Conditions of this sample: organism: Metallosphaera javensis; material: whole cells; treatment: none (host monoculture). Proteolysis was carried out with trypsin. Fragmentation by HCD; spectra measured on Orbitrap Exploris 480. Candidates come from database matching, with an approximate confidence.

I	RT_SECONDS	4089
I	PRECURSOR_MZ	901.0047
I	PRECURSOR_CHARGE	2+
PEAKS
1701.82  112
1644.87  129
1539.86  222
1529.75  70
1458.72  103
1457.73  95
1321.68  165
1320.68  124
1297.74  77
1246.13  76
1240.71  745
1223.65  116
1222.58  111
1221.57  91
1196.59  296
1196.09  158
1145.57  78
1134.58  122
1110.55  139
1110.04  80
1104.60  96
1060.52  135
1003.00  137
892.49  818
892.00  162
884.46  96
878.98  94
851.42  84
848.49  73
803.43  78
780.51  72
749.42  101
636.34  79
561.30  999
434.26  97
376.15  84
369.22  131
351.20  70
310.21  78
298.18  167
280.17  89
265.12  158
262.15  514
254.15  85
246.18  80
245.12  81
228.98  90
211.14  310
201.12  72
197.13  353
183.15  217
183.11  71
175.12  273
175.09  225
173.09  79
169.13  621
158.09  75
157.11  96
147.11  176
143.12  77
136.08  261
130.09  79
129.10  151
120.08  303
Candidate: RVVAQLLTLMDGLESR
Reliability: 90%
Close rivals: none close
Modifications: none
Chemical formula: C77H137N23O24S
Calculated monoisotopic mass: 1799.9928 Da
Mass error: +1.2 ppm
Share of listed intensity explained: 38%
Observed mass: 1799.995 Da
Order not shown by the fragments: R1-L6, T8-D11, L13-E14
Fragment matches:
y5 561.30
precursor-NH3^2 892.49
b11 1240.71
y2 262.15
y1 175.12
b14 1539.86
precursor-H2O^2 892.00
y10 1134.58
y1-H2O 157.11
y2-NH3 245.12
b12 1297.74
y1-NH3 158.09
b7 780.51